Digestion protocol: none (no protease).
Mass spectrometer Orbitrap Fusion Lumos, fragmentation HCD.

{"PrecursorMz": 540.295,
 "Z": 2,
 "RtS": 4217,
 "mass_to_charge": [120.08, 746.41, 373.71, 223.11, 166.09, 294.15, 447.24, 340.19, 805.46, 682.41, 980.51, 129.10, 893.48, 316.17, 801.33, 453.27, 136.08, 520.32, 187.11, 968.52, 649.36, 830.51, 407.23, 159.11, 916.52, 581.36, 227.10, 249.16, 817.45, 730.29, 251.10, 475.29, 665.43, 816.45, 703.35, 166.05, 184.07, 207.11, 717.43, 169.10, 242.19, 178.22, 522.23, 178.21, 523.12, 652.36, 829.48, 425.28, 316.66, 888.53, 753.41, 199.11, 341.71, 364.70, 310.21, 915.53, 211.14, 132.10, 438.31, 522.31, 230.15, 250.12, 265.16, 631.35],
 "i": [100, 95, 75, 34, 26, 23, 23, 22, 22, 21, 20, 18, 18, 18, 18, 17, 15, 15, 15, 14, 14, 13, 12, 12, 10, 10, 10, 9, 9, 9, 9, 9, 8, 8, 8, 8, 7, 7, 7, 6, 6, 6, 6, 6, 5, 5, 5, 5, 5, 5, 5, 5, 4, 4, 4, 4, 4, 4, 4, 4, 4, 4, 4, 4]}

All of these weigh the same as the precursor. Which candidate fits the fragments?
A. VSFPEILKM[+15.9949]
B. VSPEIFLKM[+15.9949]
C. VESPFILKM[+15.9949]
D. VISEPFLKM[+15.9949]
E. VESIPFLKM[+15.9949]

Selected: A, VSFPEILKM[+15.9949]. Ion matches (b and y): 11 for A, 7 for B, 5 for C, 4 for D and 4 for E.

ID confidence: 99%
Fragment annotation:
imm F 120.08
a2 159.11
y1 166.05
b2-H2O 169.10
b2 187.11
internal PE-CO 199.11
internal PE 227.10
y2-CH4SO 230.15
internal LK 242.19
y2 294.15
b3-H2O 316.17
internal PEI 340.19
y6-CH4SO^2 341.71
y6-H2O^2 364.70
y6^2 373.71
y3 407.23
y7^2 447.24
internal PEIL 453.27
y4 520.32
internal PEILK 581.36
y5-H2O 631.35
y5 649.36
y6-CH4SO 682.41
y6 746.41
y7-CH4SO 829.48
y7 893.48
y8-CH4SO 916.52
y8 980.51